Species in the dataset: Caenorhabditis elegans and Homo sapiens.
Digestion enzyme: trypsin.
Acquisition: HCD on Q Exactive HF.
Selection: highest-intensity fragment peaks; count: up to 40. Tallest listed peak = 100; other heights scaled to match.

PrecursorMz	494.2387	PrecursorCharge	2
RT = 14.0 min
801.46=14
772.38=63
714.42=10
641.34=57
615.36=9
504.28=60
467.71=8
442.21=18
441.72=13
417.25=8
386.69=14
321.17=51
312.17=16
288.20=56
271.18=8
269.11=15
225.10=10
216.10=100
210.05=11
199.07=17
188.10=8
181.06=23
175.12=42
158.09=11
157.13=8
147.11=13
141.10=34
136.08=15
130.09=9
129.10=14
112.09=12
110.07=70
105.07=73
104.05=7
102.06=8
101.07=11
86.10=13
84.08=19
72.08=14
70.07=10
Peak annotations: 175.12 [y1]; 288.20 [y2]; 417.25 [y3]; 504.28 [y4]; 641.34 [y5]; 321.17 [y5++]; 772.38 [y6]; 386.69 [y6++]; 216.10 [b2]; 158.09 [y1-NH3]; 271.18 [y2-NH3]; 312.17 [y5-H2O++]; 441.72 [y7-H2O++]; 442.21 [y7-NH3++]; 199.07 [b2-NH3]; 188.10 [a2]; 225.10 [internal-HS]; 269.11 [internal-MH]; 86.10 [imm(L/I)]; 101.07 [imm(Q)]; 102.06 [imm(E)]; 104.05 [imm(M)]; 110.07 [imm(H)]; 112.09 [imm(R-NH3)]
First choice: SQMHSELR
Confidence in the match: 0.99
Mods: none | Formula: C39H66N14O14S | Monoisotopic mass: 986.4604 Da | Mass error: +2.5 ppm | Share of listed intensity explained: 71% | Bonds covered: 6 of 7 | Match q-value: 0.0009 | Protein match: Nematode cuticle collagen N-terminal domain-containing protein (col-122, Q22183) | Organism: Caenorhabditis elegans